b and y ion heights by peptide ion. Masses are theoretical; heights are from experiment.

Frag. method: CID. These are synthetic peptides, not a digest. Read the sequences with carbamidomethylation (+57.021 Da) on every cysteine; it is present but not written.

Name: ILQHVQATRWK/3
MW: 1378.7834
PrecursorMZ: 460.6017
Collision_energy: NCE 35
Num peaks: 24
147.113 7 y1
227.175 99 b2
245.150 1 y3(2+)
295.674 5 y4(2+)
331.193 6 y5(2+)
333.192 9 y2
355.234 19 b3
360.214 8 b6(2+)
395.222 16 y6(2+)
444.756 36 y7(2+)
489.293 2 y3
492.293 9 b4
513.286 183 y8(2+)
524.307 10 b9(2+)
577.315 999 y9(2+)
590.341 11 y4
591.361 19 b5
617.346 15 b10(2+)
633.857 334 y10(2+)
661.378 29 y5
719.420 6 b6
789.437 13 y6
790.457 10 b7
888.505 9 y7

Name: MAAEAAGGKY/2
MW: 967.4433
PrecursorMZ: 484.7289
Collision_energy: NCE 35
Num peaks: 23
182.081 331 y1
203.085 328 b2
248.132 1 y5(2+)
274.122 217 b3
283.650 2 y6(2+)
310.176 68 y2
348.172 1 y7(2+)
367.198 101 y3
383.690 62 y8(2+)
394.192 158 b9(2+)
403.165 226 b4
419.209 10 y9(2+)
424.219 515 y4
474.202 170 b5
495.256 404 y5
545.239 304 b6
566.293 457 y6
602.260 72 b7
659.282 144 b8
695.336 296 y7
766.373 999 y8
787.377 708 b9
837.410 323 y9

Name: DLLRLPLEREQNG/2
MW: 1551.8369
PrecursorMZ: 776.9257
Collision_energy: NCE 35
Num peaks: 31
229.118 6 b2
318.141 2 y3
342.202 11 b3
411.266 4 b7(2+)
423.209 1 y7(2+)
447.183 2 y4
471.736 5 y8(2+)
498.303 71 b4
528.278 8 y9(2+)
553.838 36 b9(2+)
603.284 103 y5
606.328 22 y10(2+)
611.388 56 b5
618.359 35 b10(2+)
662.870 43 y11(2+)
682.388 43 b11(2+)
708.440 9 b6
719.412 999 y12(2+)
732.327 24 y6
739.410 82 b12(2+)
821.524 38 b7
845.411 12 y7
942.464 239 y8
950.567 101 b8
1055.548 124 y9
1106.668 3 b9
1211.649 3 y10
1235.711 1 b10
1324.733 1 y11
1363.769 1 b11
1477.812 1 b12

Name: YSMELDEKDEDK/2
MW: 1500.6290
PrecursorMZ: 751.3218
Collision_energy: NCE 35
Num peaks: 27
251.103 71 b2
262.140 213 y2
382.143 50 b3
382.177 50 y6(2+)
391.182 286 y3
496.233 75 y8(2+)
506.209 325 y4
511.186 213 b4
556.234 33 b9(2+)
620.756 144 b10(2+)
624.270 60 b5
626.274 981 y10(2+)
634.304 430 y5
669.790 999 y11(2+)
678.269 363 b11(2+)
739.297 242 b6
763.347 425 y6
868.339 158 b7
878.374 962 y7
991.458 942 y8
996.434 183 b8
1111.461 412 b9
1120.500 635 y9
1240.504 586 b10
1251.541 248 y10
1338.573 56 y11
1355.531 404 b11

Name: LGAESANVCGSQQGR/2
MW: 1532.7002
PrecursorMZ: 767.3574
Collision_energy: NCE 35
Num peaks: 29
232.140 27 y2
242.150 14 b3
360.199 70 y3
371.193 44 b4
446.209 11 y8(2+)
458.225 16 b5
488.258 80 y4
503.230 20 y9(2+)
529.262 48 b6
575.290 95 y5
582.265 27 y11(2+)
632.311 296 y6
643.305 43 b7
646.786 55 y12(2+)
682.305 81 y13(2+)
710.815 69 y14(2+)
742.373 254 b8
792.342 999 y7
891.410 213 y8
902.404 106 b9
959.425 25 b10
1005.453 382 y9
1046.457 48 b11
1076.490 159 y10
1163.522 156 y11
1174.516 44 b12
1292.565 15 y12
1302.574 72 b13
1359.596 23 b14

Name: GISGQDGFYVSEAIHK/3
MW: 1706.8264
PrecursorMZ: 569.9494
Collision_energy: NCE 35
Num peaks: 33
171.113 216 b2
199.132 18 y3(2+)
234.650 29 y4(2+)
258.145 129 b3
284.172 40 y2
299.171 5 y5(2+)
315.166 30 b4
342.687 48 y6(2+)
392.222 56 y7(2+)
397.256 46 y3
443.225 60 b5
468.293 53 y4
473.753 59 y8(2+)
547.287 77 y9(2+)
558.252 999 b6
575.798 114 y10(2+)
597.336 53 y5
615.273 8 b7
633.312 325 y11(2+)
684.367 201 y6
697.341 209 y12(2+)
725.852 674 y13(2+)
762.342 33 b8
781.368 69 b15(2+)
783.436 76 y7
925.405 13 b9
946.499 27 y8
1024.473 10 b10
1093.568 5 y9
1150.589 14 y10
1265.616 2 y11
1311.585 1 b13
1393.675 1 y12

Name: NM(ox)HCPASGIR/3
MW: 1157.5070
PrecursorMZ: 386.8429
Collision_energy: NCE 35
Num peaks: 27
173.116 5 y3(2+)
175.119 13 y1
200.076 1 b3(2+)
216.632 38 y4(2+)
252.150 5 y5(2+)
262.086 35 b2
280.091 63 b4(2+)
288.203 38 y2
300.677 165 y6(2+)
328.618 64 b5(2+)
345.224 213 y3
364.136 764 b6(2+)
380.692 259 y7(2+)
399.145 68 b3
407.652 79 b7(2+)
432.257 999 y4
436.163 7 b8(2+)
449.222 149 y8(2+)
492.705 3 b9(2+)
503.294 65 y5
522.739 106 y9(2+)
559.175 100 b4
600.346 47 y6
656.228 3 b5
727.265 13 b6
760.377 2 y7
871.319 1 b8

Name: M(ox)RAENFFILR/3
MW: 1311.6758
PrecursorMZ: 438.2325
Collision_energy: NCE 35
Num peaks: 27
175.119 23 y1
188.094 1 b3(2+)
201.147 44 y3(2+)
252.615 9 b4(2+)
274.681 284 y4(2+)
288.203 356 y2
304.144 6 b2
309.637 104 b5(2+)
348.216 119 y5(2+)
375.181 81 b3
383.171 557 b6(2+)
401.287 999 y3
405.237 36 y6(2+)
456.705 374 b7(2+)
469.758 4 y7(2+)
504.223 136 b4
505.277 66 y8(2+)
513.247 130 b8(2+)
548.355 897 y4
569.789 24 b9(2+)
583.327 3 y9(2+)
618.266 170 b5
695.424 56 y5
765.335 237 b6
809.467 6 y6
912.403 26 b7
1025.487 3 b8

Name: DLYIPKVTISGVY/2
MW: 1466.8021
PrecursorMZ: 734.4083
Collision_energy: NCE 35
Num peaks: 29
229.118 26 b2
281.150 10 y2
338.171 10 y3
365.710 1 b6(2+)
392.182 300 b3
425.203 33 y4
482.279 10 y9(2+)
505.266 271 b4
522.310 7 b9(2+)
538.287 27 y5
565.826 5 b10(2+)
594.337 259 b11(2+)
602.318 8 b5
620.353 63 y11(2+)
639.335 24 y6
643.871 999 b12(2+)
676.895 6 y12(2+)
730.413 1 b6
738.403 1 y7
829.482 35 b7
866.498 8 y8
930.529 30 b8
963.551 709 y9
1043.614 99 b9
1076.635 75 y10
1130.646 41 b10
1187.667 258 b11
1239.698 21 y11
1286.735 32 b12

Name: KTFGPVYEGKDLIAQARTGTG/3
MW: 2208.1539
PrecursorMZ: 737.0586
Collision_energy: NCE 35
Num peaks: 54
230.150 13 b2
234.108 3 y3
246.132 4 y5(2+)
266.150 4 b5(2+)
335.156 11 y4
377.218 33 b3
381.199 10 y8(2+)
397.216 12 b7(2+)
434.240 28 b4
490.248 9 b9(2+)
491.257 125 y5
494.283 14 y10(2+)
531.293 38 b5
551.796 19 y11(2+)
554.295 52 b10(2+)
562.294 253 y6
611.809 84 b11(2+)
615.844 67 y12(2+)
630.361 143 b6
644.354 399 y13(2+)
668.351 276 b12(2+)
690.353 419 y7
708.876 56 y14(2+)
724.893 423 b13(2+)
760.411 167 b14(2+)
761.390 999 y8
790.407 70 y15(2+)
793.424 102 b7
824.441 122 b15(2+)
839.942 16 y16(2+)
859.959 47 b16(2+)
874.474 347 y9
888.468 209 y17(2+)
916.979 241 y18(2+)
922.467 155 b8
938.010 82 b17(2+)
979.488 62 b9
987.558 132 y10
988.534 98 b18(2+)
990.513 538 y19(2+)
1017.044 29 b19(2+)
1041.037 925 y20(2+)
1067.568 4 b20(2+)
1102.585 140 y11
1107.583 63 b10
1222.610 23 b11
1230.680 12 y12
1287.702 18 y13
1335.694 15 b12
1416.744 7 y14
1448.778 2 b13
1519.816 3 b14
1579.807 4 y15
1832.950 1 y18